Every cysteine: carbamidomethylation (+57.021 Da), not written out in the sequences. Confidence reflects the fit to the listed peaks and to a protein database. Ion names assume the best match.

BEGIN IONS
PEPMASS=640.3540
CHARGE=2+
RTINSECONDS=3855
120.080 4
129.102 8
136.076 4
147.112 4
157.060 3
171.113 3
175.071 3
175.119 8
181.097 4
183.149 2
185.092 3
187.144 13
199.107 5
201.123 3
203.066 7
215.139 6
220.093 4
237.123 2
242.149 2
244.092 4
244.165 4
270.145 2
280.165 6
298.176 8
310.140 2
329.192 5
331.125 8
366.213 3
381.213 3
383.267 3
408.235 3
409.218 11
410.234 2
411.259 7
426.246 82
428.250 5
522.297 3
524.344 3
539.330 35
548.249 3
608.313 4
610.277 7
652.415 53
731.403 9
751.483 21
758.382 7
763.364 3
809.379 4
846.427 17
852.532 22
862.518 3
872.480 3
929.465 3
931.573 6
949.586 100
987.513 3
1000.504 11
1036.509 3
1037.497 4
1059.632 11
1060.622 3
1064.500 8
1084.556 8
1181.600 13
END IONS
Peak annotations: no assignments
Leading candidate: no peptide assigned
Precursor neutral mass: 1278.693 Da

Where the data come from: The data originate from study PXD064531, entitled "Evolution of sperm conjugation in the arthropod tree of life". Experimental condition: organism: Cuerna striata; material: spermatostyles (pooled from several males); extract: SDS-PAGE gel slice, in-gel tryptic digest; fraction: gel slice 2. Peptides were produced with trypsin as the protease. These spectra were measured on Orbitrap Fusion Lumos.